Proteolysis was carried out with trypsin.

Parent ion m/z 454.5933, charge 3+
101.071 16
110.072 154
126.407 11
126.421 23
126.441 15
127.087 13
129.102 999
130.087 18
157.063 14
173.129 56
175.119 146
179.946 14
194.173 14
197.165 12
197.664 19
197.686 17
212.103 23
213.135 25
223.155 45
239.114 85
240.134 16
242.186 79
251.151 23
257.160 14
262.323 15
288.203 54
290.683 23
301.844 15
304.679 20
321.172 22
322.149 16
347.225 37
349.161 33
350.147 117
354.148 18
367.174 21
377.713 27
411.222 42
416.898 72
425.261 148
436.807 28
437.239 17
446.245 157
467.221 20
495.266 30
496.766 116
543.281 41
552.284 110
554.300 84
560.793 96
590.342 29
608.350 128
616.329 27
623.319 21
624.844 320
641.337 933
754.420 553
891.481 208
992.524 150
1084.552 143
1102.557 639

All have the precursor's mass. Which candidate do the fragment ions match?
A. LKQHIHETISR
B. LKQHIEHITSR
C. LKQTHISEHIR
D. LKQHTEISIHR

C fits best. Matched b and y fragment ions: 6 for A, 6 for B, 18 for C and 12 for D.

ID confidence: very strong, 99%
Marked peaks: 101.071 (immonium Q) | 110.072 (immonium H) | 175.119 (y1) | 213.135 (y3++) | 223.155 (int(HI-CO)) | 239.114 (int(TH)) | 242.186 (b2) | 251.151 (int(HI)) | 257.160 (int(KQ)) | 288.203 (y2) | 304.679 (b5++) | 321.172 (y5++) | 349.161 (int(QTH-H2O)) | 367.174 (int(QTH)) | 377.713 (y6++) | 416.898 (y10+++) | 425.261 (y3) | 437.239 (y7-H2O++) | 446.245 (y7++) | 467.221 (int(HISE)) | 495.266 (int(KQTH)) | 496.766 (y8++) | 552.284 (y9-NH3++) | 554.300 (y4) | 560.793 (y9++) | 590.342 (b5-H2O) | 608.350 (b5) | 616.329 (y10-NH3++) | 623.319 (y5-H2O) | 624.844 (y10++) | 641.337 (y5) | 754.420 (y6) | 891.481 (y7) | 992.524 (y8)